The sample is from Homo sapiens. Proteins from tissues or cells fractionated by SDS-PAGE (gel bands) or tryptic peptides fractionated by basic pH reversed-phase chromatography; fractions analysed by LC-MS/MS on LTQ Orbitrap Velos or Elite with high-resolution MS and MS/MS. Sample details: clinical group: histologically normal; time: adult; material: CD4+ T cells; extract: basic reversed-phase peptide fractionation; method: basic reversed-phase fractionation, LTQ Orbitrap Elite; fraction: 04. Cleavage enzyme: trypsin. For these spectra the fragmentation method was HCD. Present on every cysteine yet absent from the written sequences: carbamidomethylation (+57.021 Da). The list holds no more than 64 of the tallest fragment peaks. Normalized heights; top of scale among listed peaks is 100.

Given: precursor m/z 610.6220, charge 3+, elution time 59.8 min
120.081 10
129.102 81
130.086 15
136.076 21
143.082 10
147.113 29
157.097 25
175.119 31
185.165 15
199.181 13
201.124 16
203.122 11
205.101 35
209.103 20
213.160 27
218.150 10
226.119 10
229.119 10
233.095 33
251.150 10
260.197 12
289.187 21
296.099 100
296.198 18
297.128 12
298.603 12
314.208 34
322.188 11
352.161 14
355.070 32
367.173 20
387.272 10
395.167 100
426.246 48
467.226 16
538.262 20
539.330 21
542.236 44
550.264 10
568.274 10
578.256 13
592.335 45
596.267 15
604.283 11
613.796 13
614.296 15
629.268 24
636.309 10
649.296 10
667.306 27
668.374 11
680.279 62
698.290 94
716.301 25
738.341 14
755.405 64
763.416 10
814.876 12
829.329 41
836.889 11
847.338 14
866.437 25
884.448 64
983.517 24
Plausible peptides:
1) [Carbamyl]-DHVFSSMVESELHAAK | 99%
Monoisotopic mass: 1828.8414 Da
Precursor mass error: +1.5 ppm
Share of listed intensity explained: 59%
Cleavages seen: 14 of 15
From protein: Activating signal cointegrator 1 complex subunit 3 (ASCC3, Q8N3C0)
Stretches of unproven order: D1-H2
Peak identities: b3 (395.17) | b2 (296.10) | b6-H2O (698.29) | y1-H2O (129.10) | y8 (884.45) | y7 (755.41) | y4 (426.25) | b4 (542.24) | b7-H2O (829.33) | y1 (147.11) | b6 (716.30) | y8-H2O (866.44) | y9 (983.52) | b5 (629.27) | y3 (289.19) | y5 (539.33) | a3 (367.17) | int(HA) (209.10) | int(SELH) (467.23) | y2-NH3 (201.12) | y1-NH3 (130.09) | b7 (847.34) | y6 (668.37) | int(LHA) (322.19) | y2 (218.15) | int(LH) (251.15) | imm. F (120.08) | int(AA) (143.08) | int(VE) (229.12)